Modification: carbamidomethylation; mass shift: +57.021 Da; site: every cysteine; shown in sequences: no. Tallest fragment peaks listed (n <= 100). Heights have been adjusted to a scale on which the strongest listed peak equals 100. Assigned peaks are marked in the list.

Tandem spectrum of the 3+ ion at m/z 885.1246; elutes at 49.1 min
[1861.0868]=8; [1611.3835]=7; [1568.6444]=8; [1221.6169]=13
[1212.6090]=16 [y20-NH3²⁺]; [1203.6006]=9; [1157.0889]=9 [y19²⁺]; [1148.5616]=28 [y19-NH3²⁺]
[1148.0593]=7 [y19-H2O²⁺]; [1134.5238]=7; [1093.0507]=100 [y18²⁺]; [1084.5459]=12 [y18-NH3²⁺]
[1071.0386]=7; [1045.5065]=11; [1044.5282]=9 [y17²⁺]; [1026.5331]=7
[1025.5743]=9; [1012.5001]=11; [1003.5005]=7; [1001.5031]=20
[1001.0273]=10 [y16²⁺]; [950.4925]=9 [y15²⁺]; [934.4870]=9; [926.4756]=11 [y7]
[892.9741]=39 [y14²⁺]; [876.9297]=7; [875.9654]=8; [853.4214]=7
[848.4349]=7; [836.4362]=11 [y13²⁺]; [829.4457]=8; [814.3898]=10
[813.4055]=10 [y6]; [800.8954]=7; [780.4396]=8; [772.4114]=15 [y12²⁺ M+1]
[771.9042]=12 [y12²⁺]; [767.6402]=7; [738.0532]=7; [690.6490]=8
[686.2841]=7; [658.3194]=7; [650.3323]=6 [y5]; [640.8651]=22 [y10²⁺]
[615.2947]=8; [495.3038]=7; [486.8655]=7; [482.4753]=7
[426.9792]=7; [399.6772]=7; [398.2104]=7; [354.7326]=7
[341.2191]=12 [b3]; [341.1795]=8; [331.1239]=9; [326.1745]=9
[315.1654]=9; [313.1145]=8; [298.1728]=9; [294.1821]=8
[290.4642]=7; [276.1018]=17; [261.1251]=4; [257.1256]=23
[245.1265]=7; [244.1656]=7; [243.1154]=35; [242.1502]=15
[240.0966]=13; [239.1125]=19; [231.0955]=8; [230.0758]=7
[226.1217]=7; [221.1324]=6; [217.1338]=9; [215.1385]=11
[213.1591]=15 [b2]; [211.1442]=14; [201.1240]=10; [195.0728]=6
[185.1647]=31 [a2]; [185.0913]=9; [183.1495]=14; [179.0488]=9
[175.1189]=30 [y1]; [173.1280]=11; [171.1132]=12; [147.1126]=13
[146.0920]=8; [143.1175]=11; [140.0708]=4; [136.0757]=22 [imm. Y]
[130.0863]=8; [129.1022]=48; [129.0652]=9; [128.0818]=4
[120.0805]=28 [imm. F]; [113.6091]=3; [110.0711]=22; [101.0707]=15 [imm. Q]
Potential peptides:
1. VLQQPSTDLEFDRVVIYTTCLR [99%]
Precursor error: -2.3 ppm

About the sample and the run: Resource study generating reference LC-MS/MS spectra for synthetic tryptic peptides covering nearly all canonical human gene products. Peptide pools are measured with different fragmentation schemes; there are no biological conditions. Sample conditions: run type: standard. How were the ions fragmented? By HCD. The sample consists of synthetic peptides.